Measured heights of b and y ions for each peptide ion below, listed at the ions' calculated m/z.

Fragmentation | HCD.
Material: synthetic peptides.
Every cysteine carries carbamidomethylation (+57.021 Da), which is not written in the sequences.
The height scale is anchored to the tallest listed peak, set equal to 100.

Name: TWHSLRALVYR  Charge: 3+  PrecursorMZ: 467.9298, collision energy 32
- mz: 175.119, rel: 7, annotation: y1
- mz: 288.134, rel: 4, annotation: b2
- mz: 338.182, rel: 2, annotation: y2
- mz: 389.240, rel: 2, annotation: y6²⁺
- mz: 391.209, rel: 1, annotation: b6²⁺
- mz: 425.193, rel: 2, annotation: b3
- mz: 426.727, rel: 1, annotation: b7²⁺
- mz: 437.251, rel: 3, annotation: y3
- mz: 445.782, rel: 4, annotation: y7²⁺
- mz: 483.269, rel: 1, annotation: b8²⁺
- mz: 489.298, rel: 33, annotation: y8²⁺
- mz: 532.804, rel: 1, annotation: b9²⁺
- mz: 550.335, rel: 2, annotation: y4
- mz: 557.828, rel: 100, annotation: y9²⁺
- mz: 621.372, rel: 3, annotation: y5
- mz: 650.867, rel: 9, annotation: y10²⁺
- mz: 777.473, rel: 1, annotation: y6
- mz: 977.589, rel: 1, annotation: y8

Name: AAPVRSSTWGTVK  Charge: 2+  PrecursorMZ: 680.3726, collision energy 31
- mz: 143.081, rel: 16, annotation: b2
- mz: 147.113, rel: 72, annotation: y1
- mz: 240.134, rel: 9, annotation: b3
- mz: 246.181, rel: 46, annotation: y2
- mz: 339.203, rel: 2, annotation: b4
- mz: 347.229, rel: 16, annotation: y3
- mz: 404.250, rel: 20, annotation: y4
- mz: 478.751, rel: 8, annotation: b9²⁺
- mz: 495.304, rel: 8, annotation: b5
- mz: 507.262, rel: 8, annotation: b10²⁺
- mz: 557.786, rel: 8, annotation: b11²⁺
- mz: 582.336, rel: 4, annotation: b6
- mz: 590.330, rel: 9, annotation: y5
- mz: 607.320, rel: 3, annotation: b12²⁺
- mz: 609.336, rel: 100, annotation: y11²⁺
- mz: 644.854, rel: 10, annotation: y12²⁺
- mz: 669.368, rel: 4, annotation: b7
- mz: 691.377, rel: 5, annotation: y6
- mz: 770.416, rel: 20, annotation: b8
- mz: 865.441, rel: 9, annotation: y8
- mz: 956.495, rel: 24, annotation: b9
- mz: 1013.516, rel: 26, annotation: b10
- mz: 1021.543, rel: 3, annotation: y9
- mz: 1114.564, rel: 58, annotation: b11
- mz: 1120.611, rel: 3, annotation: y10
- mz: 1213.632, rel: 47, annotation: b12
- mz: 1217.664, rel: 14, annotation: y11

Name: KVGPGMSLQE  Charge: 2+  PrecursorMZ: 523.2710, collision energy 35
- mz: 148.060, rel: 100, annotation: y1
- mz: 228.171, rel: 10, annotation: b2
- mz: 276.119, rel: 30, annotation: y2
- mz: 285.192, rel: 10, annotation: b3
- mz: 329.173, rel: 12, annotation: b7²⁺
- mz: 382.245, rel: 1, annotation: b4
- mz: 385.715, rel: 3, annotation: b8²⁺
- mz: 389.203, rel: 4, annotation: y3
- mz: 439.266, rel: 11, annotation: b5
- mz: 449.744, rel: 2, annotation: b9²⁺
- mz: 476.235, rel: 2, annotation: y4
- mz: 570.307, rel: 40, annotation: b6
- mz: 657.339, rel: 77, annotation: b7
- mz: 761.350, rel: 3, annotation: y7
- mz: 770.423, rel: 72, annotation: b8
- mz: 818.371, rel: 5, annotation: y8
- mz: 898.482, rel: 22, annotation: b9

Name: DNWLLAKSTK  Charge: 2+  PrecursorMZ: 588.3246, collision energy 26
- mz: 230.077, rel: 38, annotation: b2
- mz: 248.160, rel: 7, annotation: y2
- mz: 335.193, rel: 25, annotation: y3
- mz: 380.750, rel: 2, annotation: y7²⁺
- mz: 416.156, rel: 67, annotation: b3
- mz: 463.287, rel: 17, annotation: y4
- mz: 473.790, rel: 50, annotation: y8²⁺
- mz: 529.241, rel: 29, annotation: b4
- mz: 530.811, rel: 37, annotation: y9²⁺
- mz: 534.325, rel: 53, annotation: y5
- mz: 642.325, rel: 9, annotation: b5
- mz: 647.409, rel: 100, annotation: y6
- mz: 713.362, rel: 6, annotation: b6
- mz: 760.493, rel: 76, annotation: y7
- mz: 841.457, rel: 1, annotation: b7
- mz: 928.489, rel: 3, annotation: b8
- mz: 946.572, rel: 24, annotation: y8
- mz: 1029.536, rel: 3, annotation: b9

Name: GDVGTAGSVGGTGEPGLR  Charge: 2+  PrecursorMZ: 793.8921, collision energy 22
- mz: 175.119, rel: 5, annotation: y1
- mz: 272.124, rel: 1, annotation: b3
- mz: 329.146, rel: 4, annotation: b4
- mz: 430.193, rel: 14, annotation: b5
- mz: 442.277, rel: 61, annotation: y4
- mz: 501.230, rel: 24, annotation: b6
- mz: 558.252, rel: 10, annotation: b7
- mz: 571.320, rel: 5, annotation: y5
- mz: 579.299, rel: 5, annotation: y13²⁺
- mz: 628.341, rel: 13, annotation: y6
- mz: 629.823, rel: 10, annotation: y14²⁺
- mz: 645.284, rel: 11, annotation: b8
- mz: 658.334, rel: 25, annotation: y15²⁺
- mz: 707.868, rel: 19, annotation: y16²⁺
- mz: 729.389, rel: 8, annotation: y7
- mz: 744.352, rel: 18, annotation: b9
- mz: 786.410, rel: 26, annotation: y8
- mz: 801.374, rel: 6, annotation: b10
- mz: 843.432, rel: 100, annotation: y9
- mz: 858.395, rel: 3, annotation: b11
- mz: 942.500, rel: 31, annotation: y10
- mz: 959.443, rel: 5, annotation: b12
- mz: 1016.464, rel: 2, annotation: b13
- mz: 1029.532, rel: 19, annotation: y11
- mz: 1086.554, rel: 70, annotation: y12
- mz: 1145.507, rel: 29, annotation: b14
- mz: 1157.591, rel: 31, annotation: y13
- mz: 1258.639, rel: 5, annotation: y14
- mz: 1315.660, rel: 6, annotation: y15
- mz: 1412.665, rel: 4, annotation: b17